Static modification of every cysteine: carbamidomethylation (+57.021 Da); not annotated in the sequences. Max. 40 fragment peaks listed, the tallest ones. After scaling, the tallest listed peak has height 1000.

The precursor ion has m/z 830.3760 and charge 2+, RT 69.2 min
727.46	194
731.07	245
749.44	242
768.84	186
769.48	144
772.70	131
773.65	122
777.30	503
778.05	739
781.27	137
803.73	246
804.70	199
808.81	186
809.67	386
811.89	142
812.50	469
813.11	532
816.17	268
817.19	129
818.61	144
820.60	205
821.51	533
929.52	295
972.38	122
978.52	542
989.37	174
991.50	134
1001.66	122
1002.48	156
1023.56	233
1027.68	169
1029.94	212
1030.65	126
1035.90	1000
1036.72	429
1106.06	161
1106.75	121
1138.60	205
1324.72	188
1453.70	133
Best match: ALTVACNNFFWETS
Probability: 0.85
Next best: another sequence or form (0.15)
Elemental formula: C75H106N18O23S
Theoretical neutral mass: 1658.7399 Da
Precursor error: -1.5 ppm
Explained intensity: 15%
Backbone bonds with an ion: 5 of 13
Protein's organism: Mus musculus
Termini: one end was not made by the enzyme
Stretches of unproven order: A1-N8, T13-S14
Peak labels: 816.17 y6, 991.50 b9, 1138.60 b10, 1324.72 b11, 1453.70 b12, 821.51 precursor-18^2+, 817.19 y6 iso1

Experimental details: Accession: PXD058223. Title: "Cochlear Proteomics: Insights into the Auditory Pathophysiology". Material from Mus musculus was analysed. Conditions of this sample: strain: BALB/c; material: cochlea. The peptides come from proteins digested with trypsin. Note that the data were acquired on LTQ Orbitrap Velos with CID fragmentation. Expect fragment mass errors of up to 0.5 m/z.